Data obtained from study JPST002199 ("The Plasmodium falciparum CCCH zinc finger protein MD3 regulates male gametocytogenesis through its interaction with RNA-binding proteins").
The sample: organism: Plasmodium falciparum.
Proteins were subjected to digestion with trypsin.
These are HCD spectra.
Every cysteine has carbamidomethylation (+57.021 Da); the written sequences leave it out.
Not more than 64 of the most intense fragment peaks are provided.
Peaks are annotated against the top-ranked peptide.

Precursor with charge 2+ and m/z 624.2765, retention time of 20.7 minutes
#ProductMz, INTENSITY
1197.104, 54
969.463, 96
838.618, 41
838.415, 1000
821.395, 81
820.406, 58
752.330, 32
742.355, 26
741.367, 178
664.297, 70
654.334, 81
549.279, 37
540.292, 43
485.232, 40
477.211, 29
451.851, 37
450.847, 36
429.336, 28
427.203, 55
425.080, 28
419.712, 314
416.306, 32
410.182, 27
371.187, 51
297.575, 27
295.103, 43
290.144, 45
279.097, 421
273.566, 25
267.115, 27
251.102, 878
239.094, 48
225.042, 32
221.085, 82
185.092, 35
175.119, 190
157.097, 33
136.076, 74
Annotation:
  175.12 y_1 +R
  290.14 y_2 +D
  427.20 y_3 +H
  540.29 y_4 +L
  654.33 y_5 +N
  741.37 y_6 +S
  371.19 y_6^2
  838.42 y_7 +P
  419.71 y_7^2
  969.46 y_8 +M
  485.23 y_8^2
  279.10 b_2 +DY
  410.18 y_3-NH3
  820.41 y_7-H2O
  821.40 y_7-NH3
  251.10 a_2
  157.10 PS-CO internal
  185.09 PS internal
  549.28 PSNLH internal
  136.08 Y immonium
Best hit: DYMPSNLHDR (99%)
PTMs: none
Chemical formula: C52H78N16O18S
Theoretical neutral mass: 1246.5401 Da
Cleavages seen: 8 of 9